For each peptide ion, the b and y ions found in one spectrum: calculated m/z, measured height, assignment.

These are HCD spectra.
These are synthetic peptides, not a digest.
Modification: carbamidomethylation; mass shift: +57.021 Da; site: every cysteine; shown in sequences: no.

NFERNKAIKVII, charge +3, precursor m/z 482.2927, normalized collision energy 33
132.102 100 y1+
245.186 44 y2+
262.119 16 b2+
430.722 24 b7++
472.349 13 y4+
487.264 10 b8++
547.262 10 b4+
551.312 40 b9++
585.433 9 y5+
600.846 95 b10++
656.471 9 y6+
657.388 28 b11++
661.305 15 b5+
665.914 13 y11++
789.400 13 b6+
860.437 9 b7+
973.521 27 b8+
1101.616 9 b9+

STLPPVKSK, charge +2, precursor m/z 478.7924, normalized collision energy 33
147.113 12 y1+
189.087 17 b2+
234.145 3 y2+
279.684 3 y5++
328.211 36 y6++
362.240 6 y3+
384.753 2 y7++
461.308 2 y4+
558.361 28 y5+
655.414 100 y6+
768.498 7 y7+

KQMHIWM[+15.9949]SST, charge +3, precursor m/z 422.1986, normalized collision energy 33
120.066 100 y1+
207.098 40 y2+
257.161 1 b2+
263.134 2 b4++
319.676 2 b5++
388.201 2 b3+
412.715 9 b6++
486.233 8 b7++
525.260 11 b4+
529.749 2 b8++
824.424 2 b6+